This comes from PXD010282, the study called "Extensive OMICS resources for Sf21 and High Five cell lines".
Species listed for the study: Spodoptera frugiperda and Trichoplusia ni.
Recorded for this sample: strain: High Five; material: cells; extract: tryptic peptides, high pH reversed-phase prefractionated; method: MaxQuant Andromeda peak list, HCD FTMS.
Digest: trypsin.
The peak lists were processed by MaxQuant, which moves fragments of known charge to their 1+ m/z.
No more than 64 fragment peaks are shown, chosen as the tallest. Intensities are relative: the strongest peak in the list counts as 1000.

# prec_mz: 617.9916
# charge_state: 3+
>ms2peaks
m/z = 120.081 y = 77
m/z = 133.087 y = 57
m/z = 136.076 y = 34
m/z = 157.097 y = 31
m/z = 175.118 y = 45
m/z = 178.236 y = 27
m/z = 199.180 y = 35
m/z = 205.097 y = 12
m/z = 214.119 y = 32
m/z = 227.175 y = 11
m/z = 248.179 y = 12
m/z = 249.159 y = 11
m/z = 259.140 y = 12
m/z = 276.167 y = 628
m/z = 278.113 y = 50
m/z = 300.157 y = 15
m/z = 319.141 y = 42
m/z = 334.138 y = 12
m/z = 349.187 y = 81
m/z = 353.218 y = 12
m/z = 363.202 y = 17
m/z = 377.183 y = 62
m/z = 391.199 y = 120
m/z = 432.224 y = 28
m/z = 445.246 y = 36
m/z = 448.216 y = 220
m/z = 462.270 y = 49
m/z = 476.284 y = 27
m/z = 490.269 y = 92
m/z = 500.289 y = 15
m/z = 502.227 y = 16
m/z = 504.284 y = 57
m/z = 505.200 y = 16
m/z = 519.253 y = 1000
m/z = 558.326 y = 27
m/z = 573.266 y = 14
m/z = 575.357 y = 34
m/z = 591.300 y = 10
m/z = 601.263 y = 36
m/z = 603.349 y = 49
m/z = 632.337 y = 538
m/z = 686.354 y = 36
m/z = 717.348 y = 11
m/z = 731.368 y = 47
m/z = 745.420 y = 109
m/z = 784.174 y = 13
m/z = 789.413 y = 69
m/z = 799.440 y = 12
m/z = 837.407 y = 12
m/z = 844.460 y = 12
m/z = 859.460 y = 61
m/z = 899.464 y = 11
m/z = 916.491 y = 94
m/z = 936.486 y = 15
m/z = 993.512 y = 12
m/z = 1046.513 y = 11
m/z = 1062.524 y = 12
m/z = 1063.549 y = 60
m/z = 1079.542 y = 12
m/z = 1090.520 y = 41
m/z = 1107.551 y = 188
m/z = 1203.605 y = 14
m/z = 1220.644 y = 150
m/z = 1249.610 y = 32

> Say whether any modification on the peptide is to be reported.
No modifications to list.

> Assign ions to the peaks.
519.253 y5, 276.167 y2, 632.337 y6, 448.216 y4, 1107.551 b11, 1220.644 b12, 391.199 y3, 745.420 y7, 916.491 y9, 490.269 b5, 349.187 a4, 120.081 imm. F, 789.413 b8, 377.183 b4, 859.460 y8, 1063.549 y10, 278.113 int(GGY), 462.270 a5, 603.349 b6, 175.118 y1, 319.141 int(FGN), 1090.520 b11-17, 199.180 int(IL-28), 575.357 a6, 136.076 imm. Y, 1249.610 y12, 214.119 b3, 157.097 b2, 432.224 int(FGNL), 502.227 y5-17, 300.157 int(LGE), 936.486 b9, 1203.605 b12-17, 259.140 y2-17, 993.512 b10, 205.097 int(FG), 334.138 int(GEF), 899.464 y9-17, 227.175 int(IL), 1046.513 y10-17

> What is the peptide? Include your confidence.
VGGYILGEFGNLIAGDTR - 99%

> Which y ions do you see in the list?
y1, y2, y3, y4, y5, y6, y7, y8, y9, y10 and y12.

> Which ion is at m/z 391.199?
m/z 391.199: y3, the last 3 residues (DTR), charge 1+.

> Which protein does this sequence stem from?
AP-2 complex subunit alpha (LOC118269191, A0A2H1V2Z5, Spodoptera frugiperda), residues 499 to 516; number of other genes with the same peptide: 1.

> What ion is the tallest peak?
m/z 519.253 is due to y5, that is, the last 5 residues (AGDTR), charge 1+.